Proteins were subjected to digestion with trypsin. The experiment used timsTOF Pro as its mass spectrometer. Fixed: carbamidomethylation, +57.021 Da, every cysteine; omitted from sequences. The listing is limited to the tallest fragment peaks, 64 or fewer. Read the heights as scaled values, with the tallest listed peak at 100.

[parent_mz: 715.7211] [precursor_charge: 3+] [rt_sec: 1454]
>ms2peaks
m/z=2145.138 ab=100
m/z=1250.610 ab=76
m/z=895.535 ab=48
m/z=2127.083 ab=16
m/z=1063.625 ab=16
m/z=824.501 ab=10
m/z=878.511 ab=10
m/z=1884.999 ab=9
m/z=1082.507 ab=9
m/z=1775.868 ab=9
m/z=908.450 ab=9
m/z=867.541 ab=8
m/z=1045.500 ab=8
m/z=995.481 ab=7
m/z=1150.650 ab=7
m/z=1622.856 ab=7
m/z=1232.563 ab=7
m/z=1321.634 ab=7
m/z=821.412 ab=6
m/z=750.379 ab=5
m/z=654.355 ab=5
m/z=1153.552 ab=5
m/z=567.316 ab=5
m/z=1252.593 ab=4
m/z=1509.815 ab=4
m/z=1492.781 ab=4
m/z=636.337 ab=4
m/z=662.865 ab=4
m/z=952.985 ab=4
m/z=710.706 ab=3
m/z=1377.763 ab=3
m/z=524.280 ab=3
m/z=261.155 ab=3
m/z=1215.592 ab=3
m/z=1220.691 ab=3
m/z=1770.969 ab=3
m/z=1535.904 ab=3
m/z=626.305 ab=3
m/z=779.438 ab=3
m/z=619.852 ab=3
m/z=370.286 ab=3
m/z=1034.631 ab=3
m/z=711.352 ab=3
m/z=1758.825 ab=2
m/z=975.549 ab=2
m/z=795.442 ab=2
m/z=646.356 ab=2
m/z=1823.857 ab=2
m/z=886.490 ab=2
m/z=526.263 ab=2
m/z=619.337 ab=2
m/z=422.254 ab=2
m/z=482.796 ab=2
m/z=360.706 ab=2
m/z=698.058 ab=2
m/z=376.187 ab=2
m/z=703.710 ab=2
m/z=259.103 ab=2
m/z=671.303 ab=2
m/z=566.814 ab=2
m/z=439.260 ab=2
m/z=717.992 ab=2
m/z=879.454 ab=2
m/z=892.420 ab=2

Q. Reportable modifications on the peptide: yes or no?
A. No, none to report.

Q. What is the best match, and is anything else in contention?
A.
1. KLKPVSGNAPASSSANLFDNK - secure, 99%

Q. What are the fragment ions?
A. 259.10 = int(SGN) | 261.16 = y2 | 370.29 = b3 | 376.19 = y3 | 439.26 = b9-H2O²⁺ | 526.26 = int(PVSGNA) | 567.32 = b12-NH3²⁺ | 619.34 = b13²⁺ | 636.34 = y5 | 654.36 = b14-NH3²⁺ | 662.87 = b14²⁺ | 750.38 = y6 | 821.41 = y7 | 824.50 = b8 | 867.54 = a9 | 878.51 = b9-NH3 | 895.54 = b9 | 908.45 = y8 | 975.55 = b10-NH3 | 995.48 = y9 | 1063.63 = b11 | 1082.51 = y10 | 1150.65 = b12 | 1153.55 = y11 | 1250.61 = y12 | 1321.63 = y13 | 1377.76 = b15-H2O | 1492.78 = b16-NH3 | 1509.82 = b16 | 1622.86 = b17 | 1758.83 = y18-NH3 | 1775.87 = y18 | 1885.00 = b19 | 2145.14 = p

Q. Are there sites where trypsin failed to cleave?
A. 1, namely after K1.

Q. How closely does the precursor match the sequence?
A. Calculated m/z 715.7148 implies an error of +8.8 ppm.